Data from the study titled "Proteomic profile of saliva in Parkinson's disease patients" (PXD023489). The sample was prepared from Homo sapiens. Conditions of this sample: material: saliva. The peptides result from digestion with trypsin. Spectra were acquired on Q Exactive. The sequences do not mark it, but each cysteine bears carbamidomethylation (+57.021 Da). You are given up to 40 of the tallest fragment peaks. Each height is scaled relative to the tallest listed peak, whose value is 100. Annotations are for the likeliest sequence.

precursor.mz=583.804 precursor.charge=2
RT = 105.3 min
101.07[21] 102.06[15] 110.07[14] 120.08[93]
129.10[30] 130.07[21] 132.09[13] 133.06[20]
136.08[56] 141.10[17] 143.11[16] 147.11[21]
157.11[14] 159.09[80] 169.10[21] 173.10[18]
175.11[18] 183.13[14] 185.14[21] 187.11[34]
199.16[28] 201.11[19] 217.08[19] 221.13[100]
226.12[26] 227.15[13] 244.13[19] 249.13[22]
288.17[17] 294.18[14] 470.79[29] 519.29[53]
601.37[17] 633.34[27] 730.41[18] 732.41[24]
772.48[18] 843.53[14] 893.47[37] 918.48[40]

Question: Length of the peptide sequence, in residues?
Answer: The peptide has 9 residues.

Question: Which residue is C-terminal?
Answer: K, lysine.

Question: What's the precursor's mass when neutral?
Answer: Using (m/z − 1.00728) × 2, the mass is 1165.593 Da.

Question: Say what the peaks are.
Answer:
  147.11 y1
  519.29 y4
  633.34 y5
  732.41 y6
  918.48 y7
  221.13 a2
  120.08 Imm-F
  159.09 Imm-W

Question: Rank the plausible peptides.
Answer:
- TFWVNPQFK - 0.99